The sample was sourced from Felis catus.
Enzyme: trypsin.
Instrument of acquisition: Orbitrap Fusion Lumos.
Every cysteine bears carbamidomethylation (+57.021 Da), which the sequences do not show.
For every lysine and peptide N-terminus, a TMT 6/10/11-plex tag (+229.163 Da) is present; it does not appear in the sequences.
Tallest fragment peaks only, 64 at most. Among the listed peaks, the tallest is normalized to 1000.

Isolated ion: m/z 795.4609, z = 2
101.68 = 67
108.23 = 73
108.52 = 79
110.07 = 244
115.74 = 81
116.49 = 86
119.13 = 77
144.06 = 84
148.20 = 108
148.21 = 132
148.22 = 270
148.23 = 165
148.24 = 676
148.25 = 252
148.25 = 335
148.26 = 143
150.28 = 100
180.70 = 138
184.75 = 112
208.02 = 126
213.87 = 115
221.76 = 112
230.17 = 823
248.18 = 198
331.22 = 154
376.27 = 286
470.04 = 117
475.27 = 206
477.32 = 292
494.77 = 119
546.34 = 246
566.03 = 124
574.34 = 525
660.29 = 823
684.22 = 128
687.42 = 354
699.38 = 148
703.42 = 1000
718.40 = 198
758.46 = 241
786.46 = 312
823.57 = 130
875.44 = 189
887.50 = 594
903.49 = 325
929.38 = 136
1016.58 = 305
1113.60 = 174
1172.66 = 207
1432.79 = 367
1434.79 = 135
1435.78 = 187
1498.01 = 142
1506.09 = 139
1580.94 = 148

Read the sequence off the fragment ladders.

Converting the precursor at m/z 795.4609 (2+) to neutral mass gives 1588.907 Da.

Series: y; read from: C-terminus; start: water plus a proton (19.018):
y1 376.27: +357.25 = K(+229.16)
y2 477.32: +101.05 = T
y4 703.42: +226.10 = a gap that could be E + P
y6 903.49: +200.07 = a gap that could be A + E
y7 1016.58: +113.09 = L/I
y9 1172.66: +156.08 = a gap that could be G + V
Taking the last y ion from MH+ leaves 417.25 = a gap that could be S + T, after taking off the terminal +229.16

Take a proton (1.007) as the start and read the b series from the N-terminus:
b1 331.22: +330.21 = T with the terminal +229.16
b3 475.27: +144.05 = a gap that could be G + S
b4 574.34: +99.07 = V
b5 687.42: +113.08 = L/I
b6 758.46: +71.04 = A
b7 887.50: +129.04 = E
b9 1113.60: +226.10 = a gap that could be E + P
The whole peptide (MH+ - H2O) lies 458.30 above the last b ion, matching a gap that could be K(+229.16) + T

Joining the ladders at b 331.22 and y 1172.66: 87.04 = S
Joining the ladders at b 475.27 and y 1172.66: 57.01 = G

The steps fix TSGVLAE(226.10 Da)TK, where a mass stands for residues that they leave open. Mass does not tell L from I, so L stands for either.

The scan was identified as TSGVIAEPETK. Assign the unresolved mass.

226.10 Da is PE, whose residues add up to 226.095.
Calculated mass 1588.908 Da; observed 1588.907 Da.

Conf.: confident, 99%
Peaks accounted for: 230.17 tag ion, 331.22 b1+, 376.27 y1+, 475.27 b3+, 477.32 y2+, 546.34 a4+, 574.34 b4+, 687.42 b5+, 703.42 y4+, 758.46 b6+, 786.46 prec-H2O++, 887.50 b7+, 903.49 y6+, 1016.58 y7+, 1113.60 b9+, 1172.66 y9+